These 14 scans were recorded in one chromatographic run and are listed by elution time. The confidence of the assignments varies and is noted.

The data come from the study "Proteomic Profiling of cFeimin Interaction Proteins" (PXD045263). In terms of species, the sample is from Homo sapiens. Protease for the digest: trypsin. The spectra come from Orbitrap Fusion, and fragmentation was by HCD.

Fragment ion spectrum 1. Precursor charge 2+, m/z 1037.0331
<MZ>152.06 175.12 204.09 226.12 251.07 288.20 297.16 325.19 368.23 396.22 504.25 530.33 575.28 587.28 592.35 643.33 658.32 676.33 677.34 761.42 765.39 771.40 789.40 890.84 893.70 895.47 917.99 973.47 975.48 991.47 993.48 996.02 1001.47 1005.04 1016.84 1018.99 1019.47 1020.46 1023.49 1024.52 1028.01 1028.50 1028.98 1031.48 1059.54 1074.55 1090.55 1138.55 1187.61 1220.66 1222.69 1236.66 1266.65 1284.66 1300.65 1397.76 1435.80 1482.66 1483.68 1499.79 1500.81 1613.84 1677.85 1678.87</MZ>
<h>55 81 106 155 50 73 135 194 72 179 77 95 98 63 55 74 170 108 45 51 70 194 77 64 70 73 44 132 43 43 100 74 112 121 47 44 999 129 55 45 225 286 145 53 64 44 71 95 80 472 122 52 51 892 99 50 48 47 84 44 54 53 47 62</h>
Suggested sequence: unassigned

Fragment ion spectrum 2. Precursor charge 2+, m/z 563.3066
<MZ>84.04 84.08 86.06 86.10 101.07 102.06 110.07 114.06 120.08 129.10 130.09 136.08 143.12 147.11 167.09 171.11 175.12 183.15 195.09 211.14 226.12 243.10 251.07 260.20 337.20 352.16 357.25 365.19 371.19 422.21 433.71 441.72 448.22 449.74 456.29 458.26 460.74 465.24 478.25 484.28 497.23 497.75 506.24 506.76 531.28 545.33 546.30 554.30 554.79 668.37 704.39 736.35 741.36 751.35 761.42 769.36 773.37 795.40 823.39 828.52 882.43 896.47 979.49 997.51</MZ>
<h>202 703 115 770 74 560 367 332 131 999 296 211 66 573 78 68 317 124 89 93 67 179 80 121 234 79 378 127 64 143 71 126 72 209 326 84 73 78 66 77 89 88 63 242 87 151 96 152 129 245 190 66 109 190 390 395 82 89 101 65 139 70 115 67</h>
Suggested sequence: LGGHGP[Oxidation]SFPLK, probability 0.70
What each peak is:
* 84.08 = immonium K-17
* 86.10 = immonium L/I
* 110.07 = immonium H
* 120.08 = immonium F
* 129.10 = y1-18
* 130.09 = y1-17
* 143.12 = a2
* 147.11 = y1
* 171.11 = b2
* 183.15 = int. PL-28
* 211.14 = int. PL
* 260.20 = y2
* 337.20 = a4
* 357.25 = y3
* 365.19 = b4
* 422.21 = b5
* 433.71 = b9^2+
* 449.74 = y8^2+
* 478.25 = y9^2+
* 506.76 = y10^2+
* 554.30 = precursor-18^2+
* 554.79 = precursor-17^2+
* 704.39 = y6
* 741.36 = a8
* 751.35 = b8-18
* 761.42 = y7
* 769.36 = b8
* 979.49 = b10

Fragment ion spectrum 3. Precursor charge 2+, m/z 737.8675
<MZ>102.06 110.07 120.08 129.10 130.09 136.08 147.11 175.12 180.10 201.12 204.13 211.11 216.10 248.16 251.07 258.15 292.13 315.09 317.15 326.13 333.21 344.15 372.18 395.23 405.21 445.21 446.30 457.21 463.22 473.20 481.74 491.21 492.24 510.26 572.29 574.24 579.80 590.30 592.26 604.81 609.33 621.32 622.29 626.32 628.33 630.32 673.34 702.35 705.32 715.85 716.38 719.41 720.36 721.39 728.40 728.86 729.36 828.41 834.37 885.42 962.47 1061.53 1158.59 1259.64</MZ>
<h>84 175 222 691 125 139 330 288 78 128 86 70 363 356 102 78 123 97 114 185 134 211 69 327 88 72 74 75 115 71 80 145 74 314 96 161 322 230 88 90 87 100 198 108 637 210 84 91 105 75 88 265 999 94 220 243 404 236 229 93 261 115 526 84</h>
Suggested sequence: TNTPVKEDW[Oxidation]NVR, probability 0.70
What each peak is:
* 102.06 = immonium E
* 175.12 = y1
* 216.10 = b2
* 317.15 = b3
* 481.74 = y7^2+
* 572.29 = y4-18
* 579.80 = y9^2+
* 590.30 = y4
* 621.32 = y10-18^2+
* 630.32 = y10^2+
* 705.32 = y5
* 728.86 = precursor-18^2+
* 729.36 = precursor-17^2+
* 834.37 = y6
* 962.47 = y7
* 1061.53 = y8
* 1158.59 = y9
* 1259.64 = y10

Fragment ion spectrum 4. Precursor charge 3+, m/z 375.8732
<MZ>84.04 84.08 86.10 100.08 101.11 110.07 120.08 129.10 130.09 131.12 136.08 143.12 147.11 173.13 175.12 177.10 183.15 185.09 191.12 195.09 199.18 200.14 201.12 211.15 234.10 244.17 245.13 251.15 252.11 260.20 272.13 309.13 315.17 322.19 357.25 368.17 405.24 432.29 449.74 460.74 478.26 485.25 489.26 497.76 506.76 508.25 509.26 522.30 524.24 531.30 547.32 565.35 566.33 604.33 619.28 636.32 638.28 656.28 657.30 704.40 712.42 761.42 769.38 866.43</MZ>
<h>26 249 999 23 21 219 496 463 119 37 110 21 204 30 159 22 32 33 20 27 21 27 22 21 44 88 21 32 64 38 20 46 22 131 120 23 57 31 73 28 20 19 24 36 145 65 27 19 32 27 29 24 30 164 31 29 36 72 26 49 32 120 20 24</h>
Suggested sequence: LGGHGP[Oxidation]SFPLK, probability 0.70
What each peak is:
* 84.08 = immonium K-17
* 86.10 = immonium L/I
* 101.11 = immonium K
* 110.07 = immonium H
* 120.08 = immonium F
* 129.10 = y1-18
* 130.09 = y1-17
* 143.12 = a2
* 147.11 = y1
* 183.15 = int. PL-28
* 195.09 = int. GH
* 200.14 = a3
* 211.15 = int. PL
* 245.13 = int. FP
* 252.11 = int. GGH
* 260.20 = y2
* 309.13 = int. GGHG
* 357.25 = y3
* 449.74 = y8^2+
* 478.26 = y9^2+
* 497.76 = y10-18^2+
* 506.76 = y10^2+
* 704.40 = y6
* 761.42 = y7
* 866.43 = b9

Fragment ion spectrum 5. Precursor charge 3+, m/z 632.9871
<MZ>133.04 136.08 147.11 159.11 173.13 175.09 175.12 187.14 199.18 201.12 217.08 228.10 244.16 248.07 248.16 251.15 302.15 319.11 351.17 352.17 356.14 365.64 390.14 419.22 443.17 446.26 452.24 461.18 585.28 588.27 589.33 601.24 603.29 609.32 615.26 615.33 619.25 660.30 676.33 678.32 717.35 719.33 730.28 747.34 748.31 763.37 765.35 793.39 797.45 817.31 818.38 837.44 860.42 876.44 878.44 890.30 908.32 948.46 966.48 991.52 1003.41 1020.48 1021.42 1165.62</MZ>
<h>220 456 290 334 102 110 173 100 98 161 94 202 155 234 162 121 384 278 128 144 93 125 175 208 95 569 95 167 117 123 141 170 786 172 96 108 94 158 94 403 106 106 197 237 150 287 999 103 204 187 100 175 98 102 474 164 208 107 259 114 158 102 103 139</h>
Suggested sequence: none found

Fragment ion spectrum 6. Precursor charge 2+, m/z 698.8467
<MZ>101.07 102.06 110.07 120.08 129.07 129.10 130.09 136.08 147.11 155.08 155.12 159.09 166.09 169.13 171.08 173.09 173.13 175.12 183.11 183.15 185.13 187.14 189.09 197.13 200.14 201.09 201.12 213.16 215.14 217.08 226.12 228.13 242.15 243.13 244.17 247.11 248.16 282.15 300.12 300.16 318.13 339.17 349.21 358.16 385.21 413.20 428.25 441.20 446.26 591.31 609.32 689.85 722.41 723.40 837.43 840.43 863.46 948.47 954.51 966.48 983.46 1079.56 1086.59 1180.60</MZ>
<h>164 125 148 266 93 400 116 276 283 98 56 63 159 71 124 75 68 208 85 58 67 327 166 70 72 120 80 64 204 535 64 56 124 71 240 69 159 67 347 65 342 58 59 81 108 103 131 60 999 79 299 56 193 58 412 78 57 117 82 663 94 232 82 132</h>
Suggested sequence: unknown

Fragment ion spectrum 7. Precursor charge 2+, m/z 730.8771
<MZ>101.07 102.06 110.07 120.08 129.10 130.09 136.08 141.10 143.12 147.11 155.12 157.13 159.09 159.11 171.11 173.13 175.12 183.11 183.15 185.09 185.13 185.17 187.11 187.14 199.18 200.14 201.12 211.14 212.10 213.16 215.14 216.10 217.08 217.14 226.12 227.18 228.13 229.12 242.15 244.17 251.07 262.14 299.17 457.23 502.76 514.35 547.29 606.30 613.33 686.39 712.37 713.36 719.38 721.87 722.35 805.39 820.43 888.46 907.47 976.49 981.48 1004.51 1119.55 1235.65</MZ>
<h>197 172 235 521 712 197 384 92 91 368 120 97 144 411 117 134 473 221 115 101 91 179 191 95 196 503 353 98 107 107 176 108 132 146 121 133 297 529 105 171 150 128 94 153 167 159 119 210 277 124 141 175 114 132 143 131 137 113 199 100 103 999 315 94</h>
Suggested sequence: LDIDPSTITW[Oxidation]QR, probability 0.70
What each peak is:
* 101.07 = immonium Q
* 159.09 = immonium W
* 175.12 = y1
* 201.12 = a2
* 229.12 = b2
* 457.23 = b4
* 502.76 = y8^2+
* 606.30 = y4
* 719.38 = y5
* 721.87 = precursor-18^2+
* 722.35 = precursor-17^2+
* 820.43 = y6
* 907.47 = y7
* 1004.51 = y8
* 1119.55 = y9

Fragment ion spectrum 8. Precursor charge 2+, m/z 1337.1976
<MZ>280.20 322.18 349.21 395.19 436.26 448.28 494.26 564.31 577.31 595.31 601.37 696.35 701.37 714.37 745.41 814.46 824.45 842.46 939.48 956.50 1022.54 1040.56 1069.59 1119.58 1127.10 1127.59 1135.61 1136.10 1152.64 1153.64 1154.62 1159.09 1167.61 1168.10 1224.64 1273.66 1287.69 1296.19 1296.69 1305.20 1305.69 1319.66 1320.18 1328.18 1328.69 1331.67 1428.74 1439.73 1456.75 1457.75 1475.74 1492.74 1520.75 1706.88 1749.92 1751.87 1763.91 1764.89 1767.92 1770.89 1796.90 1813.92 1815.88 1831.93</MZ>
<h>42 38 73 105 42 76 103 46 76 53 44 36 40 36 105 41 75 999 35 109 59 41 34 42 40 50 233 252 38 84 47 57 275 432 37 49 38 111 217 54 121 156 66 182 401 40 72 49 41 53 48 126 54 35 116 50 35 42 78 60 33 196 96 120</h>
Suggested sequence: EPLPPIQQHIW[Trp->Kynurenin]NM[Oxidation]LNPPAEVTTK, probability 0.90
What each peak is:
* 322.18 = b3-18
* 349.21 = y3
* 395.19 = int. PPAE
* 436.26 = int. PPIQ
* 448.28 = y4
* 494.26 = int. PPAEV
* 564.31 = int. PPIQQ
* 577.31 = y5
* 595.31 = int. PPAEVT
* 701.37 = int. PPIQQH
* 745.41 = y7
* 824.45 = y8-18
* 842.46 = y8
* 939.48 = y9-17
* 956.50 = y9
* 1022.54 = b9-18
* 1040.56 = b9
* 1069.59 = y10
* 1135.61 = b10-18
* 1153.64 = b10
* 1159.09 = y20-17^2+
* 1167.61 = y20^2+
* 1305.20 = precursor-64^2+
* 1305.69 = precursor-64^2+ isotope
* 1328.18 = precursor-18^2+
* 1328.69 = precursor-17^2+
* 1439.73 = b12-18
* 1456.75 = y13-64
* 1457.75 = b12
* 1520.75 = y13
* 1706.88 = y15-64
* 1767.92 = b15-64
* 1770.89 = y15
* 1813.92 = b15-18
* 1831.93 = b15

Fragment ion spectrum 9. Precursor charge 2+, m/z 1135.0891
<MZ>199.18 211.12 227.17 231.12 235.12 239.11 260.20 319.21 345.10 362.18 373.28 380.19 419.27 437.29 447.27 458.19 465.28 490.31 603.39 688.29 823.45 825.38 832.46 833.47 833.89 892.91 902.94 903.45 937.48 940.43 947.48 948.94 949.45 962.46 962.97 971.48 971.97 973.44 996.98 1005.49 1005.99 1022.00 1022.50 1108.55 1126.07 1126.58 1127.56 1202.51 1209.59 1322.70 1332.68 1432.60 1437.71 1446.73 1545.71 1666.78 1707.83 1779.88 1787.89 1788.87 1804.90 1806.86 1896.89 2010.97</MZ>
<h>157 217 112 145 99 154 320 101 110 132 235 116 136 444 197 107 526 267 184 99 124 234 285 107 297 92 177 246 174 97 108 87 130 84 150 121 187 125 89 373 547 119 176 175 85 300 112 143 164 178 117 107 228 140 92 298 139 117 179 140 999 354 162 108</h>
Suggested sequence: no peptide assigned

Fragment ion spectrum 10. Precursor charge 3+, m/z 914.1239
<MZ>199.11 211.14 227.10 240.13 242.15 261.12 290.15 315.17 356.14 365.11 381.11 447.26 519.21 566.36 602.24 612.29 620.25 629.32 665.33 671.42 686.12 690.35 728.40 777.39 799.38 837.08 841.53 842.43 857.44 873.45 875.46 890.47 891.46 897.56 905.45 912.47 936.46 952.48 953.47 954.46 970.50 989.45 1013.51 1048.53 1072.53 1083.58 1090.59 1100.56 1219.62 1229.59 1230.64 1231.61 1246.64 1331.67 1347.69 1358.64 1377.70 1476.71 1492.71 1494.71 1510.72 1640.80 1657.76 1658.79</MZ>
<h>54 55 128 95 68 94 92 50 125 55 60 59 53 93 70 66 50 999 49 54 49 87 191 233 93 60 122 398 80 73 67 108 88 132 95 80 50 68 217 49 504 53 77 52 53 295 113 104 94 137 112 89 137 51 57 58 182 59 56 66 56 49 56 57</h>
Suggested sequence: EKPYFP[Oxidation]IPEEYTFIQNVPLEDR, probability 0.25
What each peak is:
* 199.11 = int. PE-28
* 211.14 = int. IP
* 227.10 = int. PE
* 240.13 = b2-18
* 242.15 = int. IQ
* 261.12 = int. PY
* 290.15 = y2
* 315.17 = y5^2+
* 356.14 = int. PEE
* 519.21 = int. PEEY
* 612.29 = y5-17
* 620.25 = int. PEEYT
* 629.32 = y5
* 665.33 = b5
* 728.40 = y6
* 842.43 = y7
* 873.45 = b7-18
* 891.46 = b7
* 952.48 = y8-18
* 953.47 = y8-17
* 970.50 = y8
* 1083.58 = y9
* 1230.64 = y10
* 1492.71 = b12-18
* 1510.72 = b12
* 1657.76 = b13

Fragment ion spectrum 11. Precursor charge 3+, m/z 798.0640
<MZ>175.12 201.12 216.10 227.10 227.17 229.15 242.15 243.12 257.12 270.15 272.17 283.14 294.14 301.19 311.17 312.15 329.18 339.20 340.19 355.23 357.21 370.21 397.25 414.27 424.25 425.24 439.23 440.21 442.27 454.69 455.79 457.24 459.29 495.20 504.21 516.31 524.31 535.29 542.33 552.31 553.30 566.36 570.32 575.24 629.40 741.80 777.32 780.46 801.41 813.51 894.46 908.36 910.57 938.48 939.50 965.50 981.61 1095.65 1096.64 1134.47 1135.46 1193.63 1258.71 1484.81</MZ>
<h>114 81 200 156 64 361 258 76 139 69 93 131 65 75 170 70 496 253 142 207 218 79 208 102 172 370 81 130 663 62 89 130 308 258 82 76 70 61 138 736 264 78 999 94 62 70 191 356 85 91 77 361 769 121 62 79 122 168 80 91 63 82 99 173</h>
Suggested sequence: HGN[Deamidated]GQPANMPEYNAPALLELVR, probability 0.90
What each peak is:
* 175.12 = y1
* 283.14 = int. GQP
* 454.69 = b9^2+
* 455.79 = y8^2+
* 495.20 = b5
* 504.21 = int. PEYN
* 516.31 = y4
* 575.24 = int. PEYNA
* 629.40 = y5
* 741.80 = b14^2+
* 777.32 = b8
* 813.51 = y7
* 908.36 = b9
* 910.57 = y8
* 981.61 = y9
* 1095.65 = y10
* 1134.47 = b11
* 1258.71 = y11
* 1484.81 = y13

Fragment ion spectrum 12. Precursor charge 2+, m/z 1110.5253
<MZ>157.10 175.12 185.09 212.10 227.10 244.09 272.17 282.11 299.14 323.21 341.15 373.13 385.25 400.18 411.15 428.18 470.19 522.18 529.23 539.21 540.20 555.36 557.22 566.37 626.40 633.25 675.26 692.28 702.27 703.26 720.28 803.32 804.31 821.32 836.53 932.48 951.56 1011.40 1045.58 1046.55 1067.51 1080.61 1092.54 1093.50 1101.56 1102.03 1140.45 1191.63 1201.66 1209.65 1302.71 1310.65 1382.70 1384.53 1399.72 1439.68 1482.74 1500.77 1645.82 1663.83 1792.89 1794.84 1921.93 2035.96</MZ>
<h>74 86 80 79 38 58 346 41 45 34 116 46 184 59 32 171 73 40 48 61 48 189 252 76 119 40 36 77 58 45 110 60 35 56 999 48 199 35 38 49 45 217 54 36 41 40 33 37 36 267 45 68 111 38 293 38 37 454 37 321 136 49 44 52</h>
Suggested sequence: SPNEEYTW[Trp->Kynurenin]EEDPLAGIIPR, probability 0.90
What each peak is:
* 157.10 = a2
* 175.12 = y1
* 185.09 = b2
* 212.10 = int. PN
* 244.09 = int. NE
* 272.17 = y2
* 282.11 = b3-17
* 299.14 = b3
* 341.15 = int. PNE
* 373.13 = int. NEE
* 385.25 = y3
* 400.18 = a4
* 411.15 = b4-17
* 428.18 = b4
* 470.19 = int. PNEE
* 529.23 = a5
* 539.21 = b5-18
* 540.20 = b5-17
* 555.36 = y5
* 557.22 = b5
* 626.40 = y6
* 633.25 = int. PNEEY
* 692.28 = a6
* 702.27 = b6-18
* 703.26 = b6-17
* 720.28 = b6
* 803.32 = b7-18
* 804.31 = b7-17
* 836.53 = y8
* 951.56 = y9
* 1011.40 = b8
* 1080.61 = y10
* 1140.45 = b9
* 1191.63 = y11-18
* 1209.65 = y11
* 1382.70 = y12-17
* 1399.72 = y12
* 1500.77 = y13
* 1645.82 = y14-18
* 1663.83 = y14
* 1792.89 = y15
* 1921.93 = y16
* 2035.96 = y17

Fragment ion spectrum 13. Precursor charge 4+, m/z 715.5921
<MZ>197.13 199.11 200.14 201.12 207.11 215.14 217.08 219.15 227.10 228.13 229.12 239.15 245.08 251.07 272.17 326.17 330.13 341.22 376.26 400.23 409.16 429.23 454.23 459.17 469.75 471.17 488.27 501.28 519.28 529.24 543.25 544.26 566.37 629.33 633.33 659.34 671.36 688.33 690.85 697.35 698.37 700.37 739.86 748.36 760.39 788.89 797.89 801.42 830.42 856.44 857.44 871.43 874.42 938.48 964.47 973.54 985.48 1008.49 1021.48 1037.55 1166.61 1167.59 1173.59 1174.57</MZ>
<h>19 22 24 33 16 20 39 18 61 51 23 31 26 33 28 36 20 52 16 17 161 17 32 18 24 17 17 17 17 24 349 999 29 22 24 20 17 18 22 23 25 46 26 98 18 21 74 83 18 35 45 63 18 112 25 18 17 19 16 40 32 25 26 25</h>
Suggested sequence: no confident match

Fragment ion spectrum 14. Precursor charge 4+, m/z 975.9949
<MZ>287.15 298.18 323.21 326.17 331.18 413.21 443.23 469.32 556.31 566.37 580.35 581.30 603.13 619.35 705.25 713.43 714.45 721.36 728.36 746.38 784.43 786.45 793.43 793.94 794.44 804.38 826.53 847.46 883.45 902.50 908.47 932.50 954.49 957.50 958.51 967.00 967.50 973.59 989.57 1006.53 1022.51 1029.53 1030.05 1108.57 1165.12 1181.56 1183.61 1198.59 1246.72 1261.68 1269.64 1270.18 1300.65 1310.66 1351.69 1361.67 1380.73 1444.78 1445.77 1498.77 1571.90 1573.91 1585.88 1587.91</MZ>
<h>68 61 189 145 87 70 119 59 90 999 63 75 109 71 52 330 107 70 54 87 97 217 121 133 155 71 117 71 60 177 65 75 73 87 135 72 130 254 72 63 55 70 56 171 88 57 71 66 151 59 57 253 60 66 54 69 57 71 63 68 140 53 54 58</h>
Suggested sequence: NTNILPTEEEGYPLLSAEIEEIEDAQKQEAALLTK via the M+1 peak, probability 0.90
What each peak is:
* 443.23 = b4
* 556.31 = b5
* 883.45 = b8
* 908.47 = y16^2+
* 1006.53 = y27^3+
* 1029.53 = y18^2+
* 1108.57 = y20^2+
* 1165.12 = y21^2+
* 1261.68 = y23-17^2+
* 1270.18 = y23^2+
* 1351.69 = y24^2+
* 1444.78 = y13